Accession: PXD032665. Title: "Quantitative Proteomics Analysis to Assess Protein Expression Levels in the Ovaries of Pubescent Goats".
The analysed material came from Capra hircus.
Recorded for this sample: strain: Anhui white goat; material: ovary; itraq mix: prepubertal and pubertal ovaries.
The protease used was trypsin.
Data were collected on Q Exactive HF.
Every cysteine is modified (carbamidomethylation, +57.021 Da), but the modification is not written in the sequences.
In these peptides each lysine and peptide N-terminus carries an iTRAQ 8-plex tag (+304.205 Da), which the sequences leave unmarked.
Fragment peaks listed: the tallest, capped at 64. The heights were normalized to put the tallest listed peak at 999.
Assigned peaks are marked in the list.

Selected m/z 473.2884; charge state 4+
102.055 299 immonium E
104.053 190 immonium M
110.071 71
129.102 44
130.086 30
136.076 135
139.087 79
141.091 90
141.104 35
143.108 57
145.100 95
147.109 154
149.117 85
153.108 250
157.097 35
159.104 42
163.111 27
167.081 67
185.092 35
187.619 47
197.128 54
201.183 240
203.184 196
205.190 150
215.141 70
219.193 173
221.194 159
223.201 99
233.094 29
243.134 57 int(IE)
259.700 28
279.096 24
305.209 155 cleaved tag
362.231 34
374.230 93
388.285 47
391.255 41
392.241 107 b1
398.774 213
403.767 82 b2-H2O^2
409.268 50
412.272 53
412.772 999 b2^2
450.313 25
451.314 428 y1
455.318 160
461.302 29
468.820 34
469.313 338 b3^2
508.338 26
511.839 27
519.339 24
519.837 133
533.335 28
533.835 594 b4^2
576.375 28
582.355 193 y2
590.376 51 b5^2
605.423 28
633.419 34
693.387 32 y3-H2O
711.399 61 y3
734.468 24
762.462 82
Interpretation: SKIEIEMK
How sure: 99%
Modified residues: only the fixed ones | Monoisotopic mass: 1889.1424 Da | Mass error: -9.5 ppm | Explained intensity: 48% | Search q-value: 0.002